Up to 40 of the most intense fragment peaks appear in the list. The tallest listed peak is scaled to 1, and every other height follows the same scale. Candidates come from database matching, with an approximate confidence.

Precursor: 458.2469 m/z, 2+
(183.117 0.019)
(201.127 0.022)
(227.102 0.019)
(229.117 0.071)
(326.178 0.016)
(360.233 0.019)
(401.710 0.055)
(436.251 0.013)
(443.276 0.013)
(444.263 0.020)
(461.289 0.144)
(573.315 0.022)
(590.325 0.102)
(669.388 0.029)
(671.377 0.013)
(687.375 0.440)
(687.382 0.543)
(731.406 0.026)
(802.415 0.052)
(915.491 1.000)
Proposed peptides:
#1 LDPETGKR - 99%
Formula: C38H66N12O14
Precursor mass error: -3.2 ppm
Cleavages seen: 5 of 7
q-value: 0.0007
Measured neutral mass: 914.479 Da
Residues whose order the peaks leave open: G6-R8
What each peak is: 915.491 prec | 687.375 y6 | 461.289 y4 | 590.325 y5 | 229.117 b2 | 401.710 y7(2+) | 802.415 y7 | 669.388 y6-H2O | 201.127 a2 | 573.315 y5-NH3 | 444.263 y4-NH3 | 360.233 y3 | 326.178 b3 | 443.276 y4-H2O

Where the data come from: Cleavage enzyme: trypsin.